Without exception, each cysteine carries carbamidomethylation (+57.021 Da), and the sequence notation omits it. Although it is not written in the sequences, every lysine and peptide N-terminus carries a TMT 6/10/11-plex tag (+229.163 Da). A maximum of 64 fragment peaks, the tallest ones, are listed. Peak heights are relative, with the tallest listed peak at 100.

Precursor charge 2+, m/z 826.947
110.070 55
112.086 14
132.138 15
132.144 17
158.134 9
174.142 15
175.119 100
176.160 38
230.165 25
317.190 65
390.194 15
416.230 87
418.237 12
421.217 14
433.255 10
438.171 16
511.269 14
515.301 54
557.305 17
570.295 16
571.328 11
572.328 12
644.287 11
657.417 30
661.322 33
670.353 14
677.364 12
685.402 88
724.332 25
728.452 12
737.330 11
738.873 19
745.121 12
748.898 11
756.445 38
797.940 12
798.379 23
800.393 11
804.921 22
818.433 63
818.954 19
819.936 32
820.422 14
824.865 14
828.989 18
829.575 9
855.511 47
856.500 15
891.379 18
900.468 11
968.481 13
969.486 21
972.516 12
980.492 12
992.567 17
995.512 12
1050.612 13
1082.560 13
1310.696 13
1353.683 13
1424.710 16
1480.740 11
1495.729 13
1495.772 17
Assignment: ADVGIAVHGATDAAR
Certainty: secure, 99%
Formula: C67[13C]4H118N21[15N]O23
Calculated monoisotopic mass: 1651.8845 Da
Matched intensity: 49%
Bonds covered: 9 of 14
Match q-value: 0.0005
Order not fixed by the main ion series: A1-D2, G9-D12
Peak identities: immonium H 110.070; immonium R-NH3 112.086; y1 175.119; y3 317.190; b2 416.230; b3 515.301; b4 572.328; y7-NH3 644.287; y7 661.322; b5 685.402; b6 756.445; y8 798.379; p-NH3^2 818.433; b7 855.511; y10 968.481; b8 992.567

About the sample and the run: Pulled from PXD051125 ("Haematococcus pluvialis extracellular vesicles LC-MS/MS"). Sample details: organism: Haematococcus pluvialis; material: extracellular vesicles from culture medium; treatment: high light (350 µmol/m2/s) and sodium acetate (45 mM) stress; extract: exosome protein extraction kit, tryptic peptides; method: TMT labelling, HPLC fractionation, LC-MS/MS. Enzyme: trypsin.